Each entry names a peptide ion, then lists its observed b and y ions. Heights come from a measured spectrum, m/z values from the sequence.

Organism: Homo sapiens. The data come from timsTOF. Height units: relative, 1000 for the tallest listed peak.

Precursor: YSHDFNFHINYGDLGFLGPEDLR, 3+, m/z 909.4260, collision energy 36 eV
629.325   598 y(5)
650.257   585 b(5)
686.347   1000 y(6)
799.431   598 y(7)
805.837   768 b(13) 2+
908.455   780 y(16) 2+
946.499   732 y(8)

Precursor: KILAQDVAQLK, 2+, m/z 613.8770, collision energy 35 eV
260.197   408 y(2)
388.255   310 y(3)
459.293   454 y(4)
558.361   1000 y(5)
669.393   276 b(6)
673.388   310 y(6)
801.446   655 y(7)
839.499   161 b(8)
872.484   632 y(8)
967.557   770 b(9)
985.568   172 y(9)
1080.641   121 b(10)
1098.652   57 y(10)

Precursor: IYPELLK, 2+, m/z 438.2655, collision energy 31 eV
260.197   366 y(2)
373.281   555 y(3)
502.324   268 y(4)
503.250   1000 b(4)
599.376   506 y(5)
762.440   134 y(6)

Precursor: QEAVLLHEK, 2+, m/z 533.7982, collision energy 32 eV
329.146   743 b(3)
413.214   549 y(3)
428.214   354 b(4)
526.298   699 y(4)
541.298   531 b(5)
639.382   1000 y(5)
738.451   690 y(6)
791.441   584 b(7)
809.488   867 y(7)
938.531   664 y(8)

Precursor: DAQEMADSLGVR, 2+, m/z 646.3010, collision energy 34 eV
274.187   298 y(2)
315.130   185 b(3)
331.209   349 y(3)
444.173   277 b(4)
444.293   45 y(4)
531.325   264 y(5)
575.213   421 b(5)
646.250   182 b(6)
646.352   743 y(6)
717.389   925 y(7)
761.277   171 b(7)
848.429   1000 y(8)
977.472   452 y(9)
1105.531   161 y(10)

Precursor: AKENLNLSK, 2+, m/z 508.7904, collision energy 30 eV
347.229   570 y(3)
443.225   686 b(4)
461.272   711 y(4)
670.352   413 b(6)
688.399   777 y(6)
783.436   479 b(7)
817.441   1000 y(7)
870.468   909 b(8)
945.536   306 y(8)

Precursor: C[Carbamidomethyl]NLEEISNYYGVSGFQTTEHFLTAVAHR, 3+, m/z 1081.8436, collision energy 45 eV
275.081   687 b(2)
388.165   626 b(3)
482.283   858 y(4)
517.208   899 b(4)
641.339   788 y(11) 2+
646.250   1000 b(5)
654.368   849 y(6)
755.892   667 y(13) 2+
759.334   202 b(6)
829.426   404 y(14) 2+
857.937   869 y(15) 2+
960.409   465 b(8)
979.498   899 y(18) 2+
1061.029   667 y(19) 2+
1142.561   424 y(20) 2+
1180.622   333 y(10)
1243.098   798 y(22) 2+
1295.581   869 b(22) 2+
1364.162   465 y(24) 2+

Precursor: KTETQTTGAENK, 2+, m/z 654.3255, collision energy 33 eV
460.240   598 b(4)
518.257   759 y(5)
588.299   724 b(5)
619.305   103 y(6)
689.346   667 b(6)
720.352   276 y(7)
848.411   1000 y(8)
918.453   621 b(9)
949.458   345 y(9)
1047.495   506 b(10)
1078.501   379 y(10)
1179.549   103 y(11)